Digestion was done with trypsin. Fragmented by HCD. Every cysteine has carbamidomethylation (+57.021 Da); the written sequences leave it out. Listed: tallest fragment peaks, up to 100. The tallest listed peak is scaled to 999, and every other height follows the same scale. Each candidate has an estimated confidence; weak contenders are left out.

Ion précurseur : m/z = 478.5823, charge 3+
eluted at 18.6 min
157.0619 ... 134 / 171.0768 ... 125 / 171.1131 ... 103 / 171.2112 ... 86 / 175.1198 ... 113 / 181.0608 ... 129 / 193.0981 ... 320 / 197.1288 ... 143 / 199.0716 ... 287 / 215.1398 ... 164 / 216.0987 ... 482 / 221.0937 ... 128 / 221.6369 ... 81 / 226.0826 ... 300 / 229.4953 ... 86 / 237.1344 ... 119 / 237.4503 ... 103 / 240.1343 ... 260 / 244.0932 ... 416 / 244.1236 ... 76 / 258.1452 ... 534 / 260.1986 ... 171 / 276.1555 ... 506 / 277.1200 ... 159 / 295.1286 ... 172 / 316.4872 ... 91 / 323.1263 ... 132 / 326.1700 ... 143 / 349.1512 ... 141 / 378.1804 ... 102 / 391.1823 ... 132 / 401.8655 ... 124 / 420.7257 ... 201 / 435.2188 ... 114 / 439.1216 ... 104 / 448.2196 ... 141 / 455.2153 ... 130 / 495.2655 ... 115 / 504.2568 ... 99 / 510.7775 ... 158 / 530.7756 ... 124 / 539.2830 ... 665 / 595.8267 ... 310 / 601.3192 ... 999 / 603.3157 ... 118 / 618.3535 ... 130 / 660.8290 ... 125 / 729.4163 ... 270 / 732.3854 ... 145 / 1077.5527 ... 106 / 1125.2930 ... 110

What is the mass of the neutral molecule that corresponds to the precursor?
Evaluating 3 × (m/z − 1.00728) gives 1432.725 Da.

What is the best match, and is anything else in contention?
#1 NEIGYQKPLDEK | 0.99

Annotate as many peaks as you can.
y2 +EK 276.1555
y3 +D 391.1823
y5 +PL 601.3192
y6 +K 729.4163
y8^2 +YQ 510.7775
y9 +G 1077.5527
y9^2 539.2830
y10^2 +I 595.8267
b2 +NE 244.0932
y2-H2O 258.1452
y4-NH3^2 244.1236
y7-NH3^2 420.7257
y9-NH3^2 530.7756
b2-H2O 226.0826
a2 216.0987
int(IG) 171.1131
int(GY-CO) 193.0981
int(GY) 221.0937
int(PLD) 326.1700
int(GYQ) 349.1512
int(PLDE) 455.2153

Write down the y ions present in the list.
y2, y3, y5, y6, y8, y9 and y10.

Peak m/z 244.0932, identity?
The ion at m/z 244.0932 is b2, corresponding to the first 2 residues (NE), charge 1+.

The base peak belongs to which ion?
Ion y5 is the peak at m/z 601.3192: the last 5 residues (PLDEK), charge 1+.